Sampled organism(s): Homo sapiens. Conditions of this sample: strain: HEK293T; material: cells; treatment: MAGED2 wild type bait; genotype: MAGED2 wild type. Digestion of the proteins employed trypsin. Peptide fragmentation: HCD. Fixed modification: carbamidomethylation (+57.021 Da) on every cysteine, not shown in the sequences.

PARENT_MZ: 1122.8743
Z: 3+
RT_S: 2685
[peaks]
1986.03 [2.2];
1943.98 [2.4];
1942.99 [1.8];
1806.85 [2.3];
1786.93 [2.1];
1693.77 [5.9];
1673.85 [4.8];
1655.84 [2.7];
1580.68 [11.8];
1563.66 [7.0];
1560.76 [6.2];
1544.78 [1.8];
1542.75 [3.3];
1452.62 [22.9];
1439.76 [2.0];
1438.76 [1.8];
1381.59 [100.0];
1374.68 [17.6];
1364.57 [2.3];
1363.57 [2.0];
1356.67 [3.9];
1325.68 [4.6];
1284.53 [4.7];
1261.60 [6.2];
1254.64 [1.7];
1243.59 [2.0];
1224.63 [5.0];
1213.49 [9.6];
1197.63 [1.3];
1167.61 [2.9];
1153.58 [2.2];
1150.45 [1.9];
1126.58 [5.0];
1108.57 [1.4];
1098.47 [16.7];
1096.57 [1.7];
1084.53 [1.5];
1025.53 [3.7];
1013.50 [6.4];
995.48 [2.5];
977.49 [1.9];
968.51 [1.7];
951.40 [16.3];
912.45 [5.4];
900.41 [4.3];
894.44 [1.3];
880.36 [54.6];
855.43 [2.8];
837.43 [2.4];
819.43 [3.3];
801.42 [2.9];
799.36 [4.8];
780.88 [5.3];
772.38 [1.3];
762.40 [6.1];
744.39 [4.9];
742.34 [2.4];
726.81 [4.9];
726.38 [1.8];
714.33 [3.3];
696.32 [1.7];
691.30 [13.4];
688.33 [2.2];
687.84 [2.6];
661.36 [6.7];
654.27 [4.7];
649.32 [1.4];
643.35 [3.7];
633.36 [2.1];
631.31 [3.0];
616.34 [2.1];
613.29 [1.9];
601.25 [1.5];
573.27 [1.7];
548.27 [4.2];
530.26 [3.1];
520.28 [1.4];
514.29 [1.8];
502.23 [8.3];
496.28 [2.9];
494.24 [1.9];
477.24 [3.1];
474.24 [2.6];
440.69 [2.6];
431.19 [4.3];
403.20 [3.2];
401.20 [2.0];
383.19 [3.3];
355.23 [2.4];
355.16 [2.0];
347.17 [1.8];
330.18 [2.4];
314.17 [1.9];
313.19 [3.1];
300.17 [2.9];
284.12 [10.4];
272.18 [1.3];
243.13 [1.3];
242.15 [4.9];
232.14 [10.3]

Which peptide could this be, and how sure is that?
FSLEALTGPDTELWLIQAPADFAPECFN[Deamidated]GR 0.99

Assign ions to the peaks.
y12 = 1381.59, y7 = 880.36, y13 = 1452.62, b13 = 1374.68, y9 = 1098.47, y8 = 951.40, y12++ = 691.30, y14 = 1580.68, internal PAD = 284.12, y2 = 232.14, y10 = 1213.49, internal PADFA = 502.23, y14-NH3 = 1563.66, b6 = 661.36, b10-H2O = 1013.50, b12 = 1261.60, b14 = 1560.76, b7 = 762.40, y15 = 1693.77, b7-H2O = 744.39, y13++ = 726.81, internal IQ = 242.15, b15 = 1673.85, y5 = 654.27, y11 = 1284.53, internal PADF = 431.19, b5 = 548.27, b13-H2O = 1356.67, b6-H2O = 643.35, b8 = 819.43, b14-H2O = 1542.75, b4 = 477.24, internal IQA = 313.19, b5-H2O = 530.26, b8-H2O = 801.42, internal LW = 300.17, b15-H2O = 1655.84, y7++ = 440.69, b3-H2O = 330.18, internal LIQ = 355.23, internal PDTELW = 742.34, y16 = 1806.85, y12-H2O isotope = 1364.57, b18 = 1986.03, a6 = 633.36, b16 = 1786.93, b12-H2O = 1243.59, internal APAD = 355.16, internal SLEA = 401.20, y12-H2O = 1363.57, internal LEA = 314.17, y4 = 494.24, y3 = 347.17, a5 = 520.28, internal LW-CO = 272.18, internal LE = 243.13